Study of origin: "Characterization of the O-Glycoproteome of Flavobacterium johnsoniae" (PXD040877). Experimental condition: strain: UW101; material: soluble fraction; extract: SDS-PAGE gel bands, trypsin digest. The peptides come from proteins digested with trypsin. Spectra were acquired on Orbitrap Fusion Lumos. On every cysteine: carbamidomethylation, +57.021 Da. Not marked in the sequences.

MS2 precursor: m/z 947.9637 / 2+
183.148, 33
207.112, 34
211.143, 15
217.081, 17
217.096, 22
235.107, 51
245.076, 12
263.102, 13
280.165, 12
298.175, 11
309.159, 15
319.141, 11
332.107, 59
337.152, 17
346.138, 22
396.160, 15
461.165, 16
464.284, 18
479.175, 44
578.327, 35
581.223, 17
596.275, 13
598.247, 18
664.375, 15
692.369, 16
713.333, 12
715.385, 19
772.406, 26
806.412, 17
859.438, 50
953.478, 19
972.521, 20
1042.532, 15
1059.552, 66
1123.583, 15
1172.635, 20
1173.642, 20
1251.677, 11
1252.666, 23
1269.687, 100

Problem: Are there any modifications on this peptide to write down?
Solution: Negative.

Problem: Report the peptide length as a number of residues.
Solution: Peptide length = 17 residues.

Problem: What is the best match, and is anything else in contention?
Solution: FSEDFPISLSGHNFGLK
Assignment confidence: 0.99
Next best: n/a

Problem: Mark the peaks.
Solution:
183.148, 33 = int PI-CO
207.112, 34 = a2+
211.143, 15 = int PI
217.081, 17 = int SE
217.096, 22 = b2-H2O+
235.107, 51 = b2+
245.076, 12 = int ED
263.102, 13 = int DF
280.165, 12 = int PIS-H2O
298.175, 11 = int PIS
309.159, 15 = unassigned
319.141, 11 = int NFG
332.107, 59 = int SED
337.152, 17 = unassigned
346.138, 22 = b3-H2O+
396.160, 15 = int SGHN
461.165, 16 = b4-H2O+
464.284, 18 = y4+
479.175, 44 = b4+
578.327, 35 = y5+
581.223, 17 = unassigned
596.275, 13 = unassigned
598.247, 18 = unassigned
664.375, 15 = unassigned
692.369, 16 = unassigned
713.333, 12 = unassigned
715.385, 19 = y6+
772.406, 26 = y7+
806.412, 17 = unassigned
859.438, 50 = y8+
953.478, 19 = unassigned
972.521, 20 = y9+
1042.532, 15 = y10-NH3+
1059.552, 66 = y10+
1123.583, 15 = unassigned
1172.635, 20 = y11+
1173.642, 20 = y11+ 13C
1251.677, 11 = y12-H2O+
1252.666, 23 = y12-NH3+
1269.687, 100 = y12+

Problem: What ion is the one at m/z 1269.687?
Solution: The ion observed at m/z 1269.687 is y12+. It represents the last 12 residues (PISLSGHNFGLK), charge 1+.